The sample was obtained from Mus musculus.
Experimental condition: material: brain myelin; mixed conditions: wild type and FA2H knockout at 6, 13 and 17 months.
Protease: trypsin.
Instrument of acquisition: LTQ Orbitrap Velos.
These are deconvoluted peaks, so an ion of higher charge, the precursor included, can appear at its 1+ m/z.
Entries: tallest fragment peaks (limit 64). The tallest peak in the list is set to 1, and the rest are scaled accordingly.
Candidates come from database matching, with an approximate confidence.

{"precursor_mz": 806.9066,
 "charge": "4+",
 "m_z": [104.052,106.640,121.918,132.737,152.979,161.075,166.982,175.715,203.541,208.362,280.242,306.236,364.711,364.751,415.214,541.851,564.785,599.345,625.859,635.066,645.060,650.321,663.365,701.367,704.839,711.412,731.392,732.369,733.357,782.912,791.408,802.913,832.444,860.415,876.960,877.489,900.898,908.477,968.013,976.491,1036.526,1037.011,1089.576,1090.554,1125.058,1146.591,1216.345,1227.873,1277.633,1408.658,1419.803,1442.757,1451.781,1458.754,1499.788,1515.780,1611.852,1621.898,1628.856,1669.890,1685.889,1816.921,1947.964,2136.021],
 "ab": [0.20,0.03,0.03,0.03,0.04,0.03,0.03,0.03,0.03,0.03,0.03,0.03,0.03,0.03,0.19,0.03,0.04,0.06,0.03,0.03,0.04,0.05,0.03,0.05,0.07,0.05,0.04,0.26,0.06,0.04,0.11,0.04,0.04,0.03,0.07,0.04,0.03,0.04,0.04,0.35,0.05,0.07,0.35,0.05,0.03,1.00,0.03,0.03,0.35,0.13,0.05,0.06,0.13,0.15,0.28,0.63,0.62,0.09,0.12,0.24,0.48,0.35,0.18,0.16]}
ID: [TMT6plex]-TGQTDPFLGMMMGLGGGM[Oxidation]DFDSK[TMT6plex]K[TMT6plex]
Confidence: 0.80
Other candidates: [TMT6plex]-TGQTDPFLGMMM[Oxidation]GLGGGMDFDSK[TMT6plex]K[TMT6plex] (prob. 0.20)
Fragment ions (best match): y6^2+ = 599.345, y8^2+ +GM[Oxidation] = 701.367, y9 +G = 1458.754, y10 +G = 1515.780, y11 +L = 1628.856, y12 +G = 1685.889, y13 +M = 1816.921, y14 +M = 1947.964, y16 +GM = 2136.021, y17^2+ +L = 1125.058, b5 = 732.369, b7 +PF = 976.491, b8 +L = 1089.576, b9 +G = 1146.591, b10 +M = 1277.633, b11 +M = 1408.658, y10-CH4SO = 1451.781, y11-NH3 = 1611.852, imm(M) = 104.052